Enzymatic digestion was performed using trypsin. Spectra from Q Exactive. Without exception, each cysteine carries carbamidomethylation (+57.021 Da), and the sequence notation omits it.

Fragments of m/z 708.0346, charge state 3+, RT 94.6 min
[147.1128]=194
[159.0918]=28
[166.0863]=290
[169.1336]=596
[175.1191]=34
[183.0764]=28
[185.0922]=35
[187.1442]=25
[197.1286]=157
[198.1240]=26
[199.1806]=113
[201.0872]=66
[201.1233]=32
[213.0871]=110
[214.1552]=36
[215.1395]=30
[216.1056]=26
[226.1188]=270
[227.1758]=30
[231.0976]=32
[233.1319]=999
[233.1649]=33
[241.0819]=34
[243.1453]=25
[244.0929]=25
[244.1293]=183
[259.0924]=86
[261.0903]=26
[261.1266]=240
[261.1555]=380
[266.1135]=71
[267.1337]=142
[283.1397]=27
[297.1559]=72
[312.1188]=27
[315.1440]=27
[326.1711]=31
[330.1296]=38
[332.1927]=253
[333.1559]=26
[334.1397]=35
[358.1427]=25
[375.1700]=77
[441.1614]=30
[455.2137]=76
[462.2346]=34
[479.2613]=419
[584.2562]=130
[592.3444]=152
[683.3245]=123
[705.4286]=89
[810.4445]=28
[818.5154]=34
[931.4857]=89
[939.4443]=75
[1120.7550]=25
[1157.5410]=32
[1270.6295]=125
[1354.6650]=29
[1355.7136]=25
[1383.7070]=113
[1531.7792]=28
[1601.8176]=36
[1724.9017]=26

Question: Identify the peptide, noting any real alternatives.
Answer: M(ox)LNEDELRDATLLIFANK - high

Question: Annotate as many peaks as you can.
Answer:
y1	147.1128
internal TL-CO	187.1442
b2-CH4SO	197.1286
internal LL-CO	199.1806
internal TL	215.1395
internal LL	227.1758
a2	233.1319
y2-H2O	243.1453
internal NE	244.0929
y2-NH3	244.1293
b2	261.1266
y2	261.1555
y3	332.1927
internal FAN	333.1559
b3-NH3	358.1427
b3	375.1700
y4-NH3	462.2346
y4	479.2613
y5	592.3444
y6	705.4286
y7	818.5154

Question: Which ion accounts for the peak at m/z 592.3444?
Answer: The peak at m/z 592.3444 comes from y5, that is, the last 5 residues (IFANK), charge 1+.

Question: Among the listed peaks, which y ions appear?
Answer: y1, y2, y3, y4, y5, y6 and y7.

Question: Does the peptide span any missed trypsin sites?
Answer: 1, C-terminal to R8.

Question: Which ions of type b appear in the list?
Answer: b2 and b3.